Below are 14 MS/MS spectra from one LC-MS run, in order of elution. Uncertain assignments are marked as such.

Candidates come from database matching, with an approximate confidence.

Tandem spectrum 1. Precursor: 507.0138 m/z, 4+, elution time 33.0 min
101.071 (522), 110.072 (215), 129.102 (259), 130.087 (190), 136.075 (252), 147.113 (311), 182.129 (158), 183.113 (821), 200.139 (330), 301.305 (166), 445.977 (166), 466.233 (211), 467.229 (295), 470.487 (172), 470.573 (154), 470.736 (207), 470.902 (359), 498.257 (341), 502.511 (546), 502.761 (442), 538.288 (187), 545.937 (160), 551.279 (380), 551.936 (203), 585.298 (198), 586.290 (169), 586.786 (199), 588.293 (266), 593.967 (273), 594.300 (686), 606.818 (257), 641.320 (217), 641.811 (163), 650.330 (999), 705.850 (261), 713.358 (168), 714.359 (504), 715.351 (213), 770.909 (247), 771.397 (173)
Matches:
1. QVQEIQSHMGRLERADK, probability 0.90
Mods: none
Precursor error: +1.9 ppm
Source protein: Golgi SNAP receptor complex member 2 (Gosr2, O35166)
Protein positions: 11-27
Organism: Mus musculus
Fragment annotation:
y11++: 650.330
prec-H2O++++: 502.511
a1+: 101.071
y12++: 714.359
prec-NH3++++: 502.761
a2+: 200.139
y1+: 147.113
b4-H2O+: 467.229
y12-NH3++: 705.850
y1-H2O+: 129.102
y10++: 606.818
y13++: 770.909
y11-H2O++: 641.320
imm H: 110.072
y1-NH3+: 130.087
y9++: 538.288
y11-NH3++: 641.811

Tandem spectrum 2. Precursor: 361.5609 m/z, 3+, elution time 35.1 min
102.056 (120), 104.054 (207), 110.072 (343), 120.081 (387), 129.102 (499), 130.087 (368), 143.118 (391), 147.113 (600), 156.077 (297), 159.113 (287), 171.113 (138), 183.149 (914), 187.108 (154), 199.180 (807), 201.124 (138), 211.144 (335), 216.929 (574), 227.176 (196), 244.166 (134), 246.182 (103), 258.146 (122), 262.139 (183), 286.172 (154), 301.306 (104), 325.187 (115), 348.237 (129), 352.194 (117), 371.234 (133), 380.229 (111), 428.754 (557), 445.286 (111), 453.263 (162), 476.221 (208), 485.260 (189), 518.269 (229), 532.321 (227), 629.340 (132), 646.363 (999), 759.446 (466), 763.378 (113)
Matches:
1. ILPLNSAARK, probability 0.99
Mods: none
Precursor error: +0.1 ppm
Source protein: Transmembrane protein 150C (Tmem150c, Q8C8S3)
Protein positions: 37-46
Organism: Mus musculus
Fragment annotation:
y6+: 646.363
int LP-CO: 183.149
a2+: 199.180
y1+: 147.113
y8++: 428.754
y1-H2O+: 129.102
y7+: 759.446
y1-NH3+: 130.087
int LP: 211.144
y5+: 532.321
b2+: 227.176
y8+++: 286.172
y6-NH3+: 629.340
int PLN: 325.187
y7++: 380.229
y4+: 445.286

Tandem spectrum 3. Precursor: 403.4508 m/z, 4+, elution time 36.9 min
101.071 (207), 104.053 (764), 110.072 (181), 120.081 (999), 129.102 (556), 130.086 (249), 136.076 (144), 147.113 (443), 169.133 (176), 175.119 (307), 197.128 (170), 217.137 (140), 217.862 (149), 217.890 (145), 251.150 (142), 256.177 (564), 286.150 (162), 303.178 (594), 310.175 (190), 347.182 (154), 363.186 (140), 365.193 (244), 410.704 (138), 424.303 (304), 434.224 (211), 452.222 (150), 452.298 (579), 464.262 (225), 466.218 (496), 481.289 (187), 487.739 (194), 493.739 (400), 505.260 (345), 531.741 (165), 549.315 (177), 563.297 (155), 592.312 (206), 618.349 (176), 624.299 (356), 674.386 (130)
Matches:
1. KEEEMRQMFVQR, probability 0.90
Mods: none
Precursor error: +2.2 ppm
Source protein: Septin-6 (Septin6, Q9R1T4)
Protein positions: 338-349
Organism: Mus musculus
Fragment annotation:
imm F: 120.081
imm M: 104.053
y2+: 303.178
b7++: 466.218
y1+: 175.119
imm Q: 101.071
y4+: 549.315
b8++: 531.741
y2-NH3+: 286.150
Probably mixed in: HLNVQIAASEK [z=3] - y1+ 147.113, b2+ 251.150, y3+ 363.186, b3+ 365.193, y4+ 434.224, b4+ 464.262, y5+ 505.260, y6+ 618.349

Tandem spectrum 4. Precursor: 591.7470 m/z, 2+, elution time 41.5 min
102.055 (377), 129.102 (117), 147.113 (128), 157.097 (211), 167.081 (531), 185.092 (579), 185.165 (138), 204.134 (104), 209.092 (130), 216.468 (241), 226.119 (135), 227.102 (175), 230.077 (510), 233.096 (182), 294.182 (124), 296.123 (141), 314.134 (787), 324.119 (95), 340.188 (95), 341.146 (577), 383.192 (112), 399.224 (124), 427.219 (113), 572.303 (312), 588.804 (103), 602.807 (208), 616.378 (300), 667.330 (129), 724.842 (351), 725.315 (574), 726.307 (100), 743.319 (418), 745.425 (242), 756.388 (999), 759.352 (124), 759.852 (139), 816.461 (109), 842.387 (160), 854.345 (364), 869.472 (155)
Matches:
1. DNVEGFNCER, probability 0.90
Mods: none
Precursor error: +2.0 ppm
Source protein: Laminin subunit gamma-1 (Lamc1, P02468)
Protein positions: 465-474
Organism: Mus musculus
Fragment annotation:
y6+: 725.315
b2+: 230.077
imm E: 102.055
y7+: 854.345
Probably mixed in: SPELPSPQAEK [z=2] - y1+ 147.113, b2+ 185.092, b3+ 314.134, b4+ 427.219, y5+ 572.303, y7+ 756.388, y8+ 869.472

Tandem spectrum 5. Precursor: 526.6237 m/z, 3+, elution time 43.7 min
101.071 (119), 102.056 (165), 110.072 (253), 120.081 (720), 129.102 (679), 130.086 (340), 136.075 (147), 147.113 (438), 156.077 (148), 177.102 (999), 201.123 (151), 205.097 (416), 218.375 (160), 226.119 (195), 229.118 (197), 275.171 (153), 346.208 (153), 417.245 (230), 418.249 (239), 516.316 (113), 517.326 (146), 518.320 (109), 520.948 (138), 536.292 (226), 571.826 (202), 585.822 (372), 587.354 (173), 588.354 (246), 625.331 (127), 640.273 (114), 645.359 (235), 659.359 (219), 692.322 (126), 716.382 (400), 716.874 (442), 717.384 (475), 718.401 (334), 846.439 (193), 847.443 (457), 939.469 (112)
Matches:
1. ATERFRNPVVFNK, probability 0.90
Mods: none
Precursor error: +1.2 ppm
Source protein: EH domain-binding protein 1 (Ehbp1, Q69ZW3)
Protein positions: 999-1011
Organism: Mus musculus
Fragment annotation:
imm F: 120.081
y1-H2O+: 129.102
y1+: 147.113
b12++: 716.382
b10++: 585.822
y1-NH3+: 130.086
b9++: 536.292
b11++: 659.359
imm E: 102.056
prec-NH3+++: 520.948

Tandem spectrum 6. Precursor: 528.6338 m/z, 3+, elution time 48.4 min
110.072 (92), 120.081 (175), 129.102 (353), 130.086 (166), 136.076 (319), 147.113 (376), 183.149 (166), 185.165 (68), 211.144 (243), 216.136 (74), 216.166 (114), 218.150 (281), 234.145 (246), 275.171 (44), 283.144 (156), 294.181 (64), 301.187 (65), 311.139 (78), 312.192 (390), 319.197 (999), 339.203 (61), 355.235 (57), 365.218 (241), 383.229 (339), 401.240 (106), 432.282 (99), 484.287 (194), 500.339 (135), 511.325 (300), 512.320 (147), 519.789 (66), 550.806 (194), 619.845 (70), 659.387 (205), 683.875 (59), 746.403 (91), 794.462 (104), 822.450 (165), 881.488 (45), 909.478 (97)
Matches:
1. RLVDIRELNEQAK, probability 0.90
Mods: none
Precursor error: +0.3 ppm
Source protein: Bridge-like lipid transfer protein family member 1 (Bltp1, A2AAE1)
Protein positions: 3539-3551
Organism: Mus musculus
Fragment annotation:
y1+: 147.113
y1-H2O+: 129.102
y2+: 218.150
b4+: 484.287
y9++: 550.806
y1-NH3+: 130.086
b10++: 619.845
b11++: 683.875
Probably mixed in: RILEFYSK [z=2] - y2+ 234.145, b4+ 512.320, b5+ 659.387, b6+ 822.450, b7+ 909.478

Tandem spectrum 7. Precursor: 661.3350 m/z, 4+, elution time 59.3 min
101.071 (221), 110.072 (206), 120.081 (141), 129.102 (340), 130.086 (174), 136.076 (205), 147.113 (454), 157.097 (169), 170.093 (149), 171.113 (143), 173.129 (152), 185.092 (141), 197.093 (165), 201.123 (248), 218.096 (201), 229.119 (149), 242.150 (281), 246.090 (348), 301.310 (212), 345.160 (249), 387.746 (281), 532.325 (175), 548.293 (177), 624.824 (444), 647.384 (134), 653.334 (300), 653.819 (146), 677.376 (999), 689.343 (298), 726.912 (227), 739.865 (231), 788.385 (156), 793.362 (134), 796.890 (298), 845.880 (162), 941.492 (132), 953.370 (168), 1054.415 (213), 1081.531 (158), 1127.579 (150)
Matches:
1. SPLIHVTSSQNTETEEDLRLSASK, probability 0.90
Mods: none
Precursor error: -3.3 ppm
Source protein: G protein-regulated inducer of neurite outgrowth 3 (Gprin3, Q8BWS5)
Protein positions: 414-437
Organism: Mus musculus
Fragment annotation:
y1+: 147.113
y11++: 624.824
y1-H2O+: 129.102
y12++: 689.343
y14++: 796.890
y7++: 387.746
y13++: 739.865
imm Q: 101.071
imm H: 110.072
y1-NH3+: 130.086
a2+: 157.097
y14-NH3++: 788.385
b2+: 185.092
b6+: 647.384

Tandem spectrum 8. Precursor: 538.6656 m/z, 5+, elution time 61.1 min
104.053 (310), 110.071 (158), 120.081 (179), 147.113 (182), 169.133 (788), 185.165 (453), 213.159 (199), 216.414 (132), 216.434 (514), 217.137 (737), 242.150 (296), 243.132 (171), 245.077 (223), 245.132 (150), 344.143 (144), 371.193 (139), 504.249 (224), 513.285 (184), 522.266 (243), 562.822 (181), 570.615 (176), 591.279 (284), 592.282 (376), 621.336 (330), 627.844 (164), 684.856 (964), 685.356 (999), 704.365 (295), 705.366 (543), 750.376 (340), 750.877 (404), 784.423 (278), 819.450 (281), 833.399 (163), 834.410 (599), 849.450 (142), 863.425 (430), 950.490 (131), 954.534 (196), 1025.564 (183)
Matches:
1. TSHPVVIDMPEHNPGQMGGTMRLGK, probability 0.90
Mods: none
Precursor error: -0.7 ppm
Source protein: CTP synthase 1 (Ctps1, P70698)
Protein positions: 428-452
Organism: Mus musculus
Fragment annotation:
y23+++: 834.410
y24+++: 863.425
b6+: 621.336
imm M: 104.053
y8+: 819.450
b5+: 522.266
b5-H2O+: 504.249
y1+: 147.113
y16+++: 570.615
imm H: 110.071
b8+: 849.450
y9+: 950.490
Probably mixed in: LMDEVAGIVAARHCK [z=3] - b2+ 245.132, y6+ 685.356, y7+ 784.423, y9+ 954.534, y10+ 1025.564

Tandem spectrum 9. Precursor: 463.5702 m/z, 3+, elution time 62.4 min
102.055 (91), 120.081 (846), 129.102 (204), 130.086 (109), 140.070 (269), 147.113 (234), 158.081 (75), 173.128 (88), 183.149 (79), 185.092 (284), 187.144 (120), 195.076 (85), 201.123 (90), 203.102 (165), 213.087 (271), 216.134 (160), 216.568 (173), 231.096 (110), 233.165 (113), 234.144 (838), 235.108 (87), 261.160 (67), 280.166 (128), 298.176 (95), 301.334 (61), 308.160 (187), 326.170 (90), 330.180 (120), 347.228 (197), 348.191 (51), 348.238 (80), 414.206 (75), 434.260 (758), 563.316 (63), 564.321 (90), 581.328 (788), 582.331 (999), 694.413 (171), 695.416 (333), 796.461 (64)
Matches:
1. NNPIYQFHIDK, probability 0.60
Fragment annotation:
imm F: 120.081
y1+: 147.113
y1-H2O+: 129.102
y5++: 330.180
y1-NH3+: 130.086

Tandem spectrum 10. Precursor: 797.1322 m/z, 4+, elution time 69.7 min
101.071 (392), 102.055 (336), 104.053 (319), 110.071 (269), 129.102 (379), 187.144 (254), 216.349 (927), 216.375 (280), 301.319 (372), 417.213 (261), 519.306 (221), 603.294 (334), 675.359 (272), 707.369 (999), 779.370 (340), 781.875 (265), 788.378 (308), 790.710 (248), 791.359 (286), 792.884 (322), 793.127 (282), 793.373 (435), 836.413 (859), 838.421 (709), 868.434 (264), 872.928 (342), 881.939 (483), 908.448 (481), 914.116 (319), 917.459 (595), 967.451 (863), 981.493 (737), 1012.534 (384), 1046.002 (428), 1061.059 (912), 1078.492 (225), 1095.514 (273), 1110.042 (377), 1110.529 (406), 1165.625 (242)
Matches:
1. SSEAAHGATLPTRGPELSAQEQMEGMLCRK, probability 0.90
Mods: none
Precursor error: -2.1 ppm
Source protein: Spectrin beta chain (Sptbn2, Q68FG2)
Protein positions: 2199-2228
Organism: Mus musculus
Fragment annotation:
y6+: 707.369
y8+: 967.451
y7+: 836.413
b20++: 981.493
b17++: 838.421
b19++: 917.459
b18++: 881.939
b19-H2O++: 908.448
b21++: 1046.002
imm Q: 101.071
y1-H2O+: 129.102
b22++: 1110.042
b18-H2O++: 872.928
imm E: 102.055
prec-NH3++++: 792.884
y25+++: 914.116
imm M: 104.053
y9+: 1095.514
imm H: 110.071
b16++: 781.875
y24+++: 868.434
y9-NH3+: 1078.492
y4+: 519.306

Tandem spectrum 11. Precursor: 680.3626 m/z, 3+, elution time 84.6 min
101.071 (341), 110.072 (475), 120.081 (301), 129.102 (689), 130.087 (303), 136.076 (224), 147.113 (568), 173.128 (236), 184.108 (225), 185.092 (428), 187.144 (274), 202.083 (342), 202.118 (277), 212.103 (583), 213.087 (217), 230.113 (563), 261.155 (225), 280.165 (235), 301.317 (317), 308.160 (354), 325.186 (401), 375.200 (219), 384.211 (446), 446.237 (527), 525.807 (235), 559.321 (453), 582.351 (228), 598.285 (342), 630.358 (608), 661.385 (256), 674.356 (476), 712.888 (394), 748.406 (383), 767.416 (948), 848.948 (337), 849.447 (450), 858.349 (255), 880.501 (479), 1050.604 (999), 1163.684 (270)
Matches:
1. QTISNACGTIGLIHAIANNK, probability 0.99
Mods: none
Precursor error: +1.5 ppm
Source protein: Ubiquitin carboxyl-terminal hydrolase isozyme L3 (Uchl3, Q9JKB1)
Protein positions: 89-108
Organism: Mus musculus
Fragment annotation:
y10+: 1050.604
y7+: 767.416
y1-H2O+: 129.102
y6+: 630.358
b2-H2O+: 212.103
y1+: 147.113
b2+: 230.113
y4+: 446.237
y8+: 880.501
prec-H2O+++: 674.356
imm H: 110.072
y5+: 559.321
y17++ isotope: 849.447
y7++: 384.211
b3-H2O+: 325.186
y14++: 712.888
y15++: 748.406
int SN: 202.083
b6-NH3+: 598.285
a1+: 101.071
y17++: 848.948
y1-NH3+: 130.087
a2+: 202.118
y11+: 1163.684
y13++: 661.385
y10++: 525.807
y5++: 280.165
y11++: 582.351
y2+: 261.155
y3+: 375.200
b2-NH3+: 213.087

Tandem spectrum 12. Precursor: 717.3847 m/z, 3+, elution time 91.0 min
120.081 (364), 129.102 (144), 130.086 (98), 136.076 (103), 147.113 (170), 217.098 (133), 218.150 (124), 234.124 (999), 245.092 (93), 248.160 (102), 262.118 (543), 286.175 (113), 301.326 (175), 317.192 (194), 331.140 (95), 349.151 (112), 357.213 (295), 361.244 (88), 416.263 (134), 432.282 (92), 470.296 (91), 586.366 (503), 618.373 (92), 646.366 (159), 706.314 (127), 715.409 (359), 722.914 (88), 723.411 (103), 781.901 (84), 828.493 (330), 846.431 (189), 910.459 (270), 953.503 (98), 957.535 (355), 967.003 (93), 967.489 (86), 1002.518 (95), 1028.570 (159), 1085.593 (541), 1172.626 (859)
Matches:
1. RADTFDLQRIGFAAEQLAK, probability 0.90
Mods: none
Precursor error: +2.0 ppm
Source protein: Dolichyl-diphosphooligosaccharide--protein glycosyltransferase subunit TUSC3 (Tusc3, Q8BTV1)
Protein positions: 162-180
Organism: Mus musculus
Fragment annotation:
imm F: 120.081
b16++: 910.459
b15++: 846.431
y1+: 147.113
y1-H2O+: 129.102
b6+: 706.314
y2+: 218.150
y13++ isotope: 723.411
y1-NH3+: 130.086
b18++: 1002.518
b17++: 967.003
y13++: 722.914
b14++: 781.901

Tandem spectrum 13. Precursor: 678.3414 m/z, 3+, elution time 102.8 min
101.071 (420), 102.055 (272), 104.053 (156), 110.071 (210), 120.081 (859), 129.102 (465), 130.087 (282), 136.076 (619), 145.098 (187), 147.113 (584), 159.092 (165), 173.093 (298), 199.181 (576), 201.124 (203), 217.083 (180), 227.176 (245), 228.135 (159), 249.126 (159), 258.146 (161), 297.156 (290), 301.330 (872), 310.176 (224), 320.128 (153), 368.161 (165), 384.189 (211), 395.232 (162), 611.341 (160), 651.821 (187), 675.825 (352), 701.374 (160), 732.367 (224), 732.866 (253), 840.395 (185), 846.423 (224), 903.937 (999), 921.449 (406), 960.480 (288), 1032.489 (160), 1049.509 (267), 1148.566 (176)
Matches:
1. ATSEISPAQVQGYFMLYK, probability 0.90
Mods: none
Precursor error: +2.4 ppm
Source protein: Mitochondrial chaperone BCS1 (Bcs1l, Q9CZP5)
Protein positions: 387-404
Organism: Mus musculus
Fragment annotation:
imm F: 120.081
imm Y: 136.076
y1+: 147.113
y1-H2O+: 129.102
imm Q: 101.071
y7+: 921.449
b2+: 173.093
int PAQ: 297.156
y1-NH3+: 130.087
imm E: 102.055
y8+: 1049.509
y2+: 310.176
int SPAQ: 384.189
a2+: 145.098
y9+: 1148.566
int GYF: 368.161
y5+: 701.374
y8-NH3+: 1032.489
imm M: 104.053

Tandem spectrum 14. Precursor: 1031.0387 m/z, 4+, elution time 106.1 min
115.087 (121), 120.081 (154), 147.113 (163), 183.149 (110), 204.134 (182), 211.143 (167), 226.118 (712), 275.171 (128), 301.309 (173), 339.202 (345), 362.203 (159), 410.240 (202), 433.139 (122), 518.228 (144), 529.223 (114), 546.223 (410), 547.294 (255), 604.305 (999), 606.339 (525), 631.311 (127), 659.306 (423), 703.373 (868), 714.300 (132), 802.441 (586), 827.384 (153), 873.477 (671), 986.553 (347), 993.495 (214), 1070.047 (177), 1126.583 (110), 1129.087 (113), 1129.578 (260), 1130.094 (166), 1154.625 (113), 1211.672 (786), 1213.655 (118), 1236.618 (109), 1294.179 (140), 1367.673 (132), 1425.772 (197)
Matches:
1. GMEDLIPLVNRLQDAFSAIGQNADLDLPQIAVVGGQSAGK, probability 0.90
Mods: none
Precursor error: -0.1 ppm
Source protein: Dynamin-1 (Dnm1, P39053)
Protein positions: 5-44
Organism: Mus musculus
Fragment annotation:
y7+: 604.305
y8+: 703.373
y13+: 1211.672
int PQ: 226.118
y10+: 873.477
y9+: 802.441
y13++: 606.339
b6+: 659.306
b5+: 546.223
int LPQ: 339.202
int PQIA: 410.240
y2+: 204.134
int IP: 211.143
y1+: 147.113
y4+: 362.203
imm F: 120.081
a5+: 518.228
y3+: 275.171
a6+: 631.311
b4+: 433.139
int IP-CO: 183.149

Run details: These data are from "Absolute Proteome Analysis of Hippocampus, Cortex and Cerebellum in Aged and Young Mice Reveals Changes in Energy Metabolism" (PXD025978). The sample is from Mus musculus. Recorded for this sample: strain: C57BL/10J; extract: SDS lysate, MED FASP LysC and trypsin digest. Cleavage enzyme: trypsin. Spectra from Q Exactive HF, fragmentation method HCD.